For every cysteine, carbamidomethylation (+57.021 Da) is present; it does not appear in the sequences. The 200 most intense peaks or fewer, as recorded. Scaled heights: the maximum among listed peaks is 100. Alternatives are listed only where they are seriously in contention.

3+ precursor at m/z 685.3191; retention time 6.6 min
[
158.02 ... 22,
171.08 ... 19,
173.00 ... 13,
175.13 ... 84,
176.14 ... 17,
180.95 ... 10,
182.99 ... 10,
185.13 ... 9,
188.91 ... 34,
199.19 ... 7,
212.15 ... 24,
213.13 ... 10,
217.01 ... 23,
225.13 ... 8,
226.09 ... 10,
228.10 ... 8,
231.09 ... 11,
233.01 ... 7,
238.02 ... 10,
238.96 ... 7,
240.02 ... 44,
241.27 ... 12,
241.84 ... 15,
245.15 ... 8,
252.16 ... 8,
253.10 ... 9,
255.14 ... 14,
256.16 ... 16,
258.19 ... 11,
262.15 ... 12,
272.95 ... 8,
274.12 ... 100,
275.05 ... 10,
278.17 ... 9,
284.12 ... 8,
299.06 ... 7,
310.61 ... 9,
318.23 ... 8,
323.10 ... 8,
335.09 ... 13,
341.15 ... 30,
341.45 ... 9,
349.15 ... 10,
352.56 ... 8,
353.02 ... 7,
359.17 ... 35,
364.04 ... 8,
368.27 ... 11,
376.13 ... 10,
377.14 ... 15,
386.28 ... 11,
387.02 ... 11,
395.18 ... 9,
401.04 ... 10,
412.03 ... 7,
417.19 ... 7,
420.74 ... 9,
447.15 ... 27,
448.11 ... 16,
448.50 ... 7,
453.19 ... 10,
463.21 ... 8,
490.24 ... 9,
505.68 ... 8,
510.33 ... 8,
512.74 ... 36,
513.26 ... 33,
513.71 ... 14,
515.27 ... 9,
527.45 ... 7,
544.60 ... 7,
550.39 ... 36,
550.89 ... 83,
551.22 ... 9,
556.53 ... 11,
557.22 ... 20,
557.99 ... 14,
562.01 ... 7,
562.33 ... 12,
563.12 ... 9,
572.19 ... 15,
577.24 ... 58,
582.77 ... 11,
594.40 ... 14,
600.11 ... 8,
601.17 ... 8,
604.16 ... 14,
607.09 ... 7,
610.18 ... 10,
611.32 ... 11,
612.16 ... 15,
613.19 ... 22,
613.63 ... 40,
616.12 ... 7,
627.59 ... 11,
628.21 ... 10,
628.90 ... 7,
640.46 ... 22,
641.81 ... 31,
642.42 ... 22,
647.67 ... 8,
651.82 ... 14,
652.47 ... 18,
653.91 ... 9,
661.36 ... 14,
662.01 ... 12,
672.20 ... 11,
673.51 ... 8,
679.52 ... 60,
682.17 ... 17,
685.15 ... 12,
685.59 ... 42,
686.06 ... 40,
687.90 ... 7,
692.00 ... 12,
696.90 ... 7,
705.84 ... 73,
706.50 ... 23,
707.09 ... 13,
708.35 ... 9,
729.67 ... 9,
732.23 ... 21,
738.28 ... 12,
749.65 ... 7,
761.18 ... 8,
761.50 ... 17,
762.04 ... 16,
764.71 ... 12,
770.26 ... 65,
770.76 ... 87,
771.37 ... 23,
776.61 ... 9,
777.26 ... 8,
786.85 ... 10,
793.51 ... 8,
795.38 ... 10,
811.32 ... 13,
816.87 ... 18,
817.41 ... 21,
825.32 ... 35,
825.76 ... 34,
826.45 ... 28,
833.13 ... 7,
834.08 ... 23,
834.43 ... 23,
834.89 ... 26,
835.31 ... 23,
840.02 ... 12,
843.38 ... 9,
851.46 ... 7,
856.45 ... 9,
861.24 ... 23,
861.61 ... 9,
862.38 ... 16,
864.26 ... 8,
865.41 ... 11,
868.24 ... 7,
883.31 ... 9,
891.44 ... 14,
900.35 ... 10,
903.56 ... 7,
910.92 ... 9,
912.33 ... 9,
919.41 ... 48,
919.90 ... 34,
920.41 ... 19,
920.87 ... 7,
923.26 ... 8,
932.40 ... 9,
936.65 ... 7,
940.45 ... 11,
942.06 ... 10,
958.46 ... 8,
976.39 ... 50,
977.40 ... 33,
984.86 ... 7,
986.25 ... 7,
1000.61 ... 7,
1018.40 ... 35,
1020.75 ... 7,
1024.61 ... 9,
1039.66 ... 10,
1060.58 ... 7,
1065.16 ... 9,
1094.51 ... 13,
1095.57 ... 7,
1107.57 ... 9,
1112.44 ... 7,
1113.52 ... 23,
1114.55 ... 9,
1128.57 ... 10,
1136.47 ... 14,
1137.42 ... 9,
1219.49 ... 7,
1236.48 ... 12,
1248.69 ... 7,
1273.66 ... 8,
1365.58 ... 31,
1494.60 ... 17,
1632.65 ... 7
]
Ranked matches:
* TDGLQEKEEGREAYASDR (prob. 99%)
Mods: none; Chemical formula: C83H132N26O35; Precursor mass error: +0.3 ppm; Source protein: Ankyrin repeat domain-containing protein 11 (ANKRD11, Q6UB99); Position in protein: 1146-1163; Species: Homo sapiens; Order not fixed by the main ion series: T1-D2, G10-R11, Y14-A15, S16-D17
Fragment ions: 175.13 y1, 377.14 y3, 611.32 y5, 682.17 y6, 811.32 y7, 1024.61 y9, 512.74 y9^2, 577.24 y10^2, 641.81 y11^2, 705.84 y12^2, 770.76 y13^2, 834.43 y14^2, 919.41 y16^2, 217.01 b2, 274.12 b3, 515.27 b5, 940.45 b17^2, 199.19 b2-H2O, 188.91 a2 or y3^2, 387.02 b4 or b7^2, 613.63 y16^3 or b11-H2O^2, 679.52 prec-H2O^3

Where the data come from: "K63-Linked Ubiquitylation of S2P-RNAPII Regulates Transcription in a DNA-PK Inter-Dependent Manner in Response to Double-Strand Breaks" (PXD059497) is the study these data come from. The sample was prepared from Homo sapiens. Digestion protease: trypsin. The mass spectrometer used was Orbitrap Fusion Lumos, with HCD as the fragmentation method. Fragment tolerance: 0.5 m/z.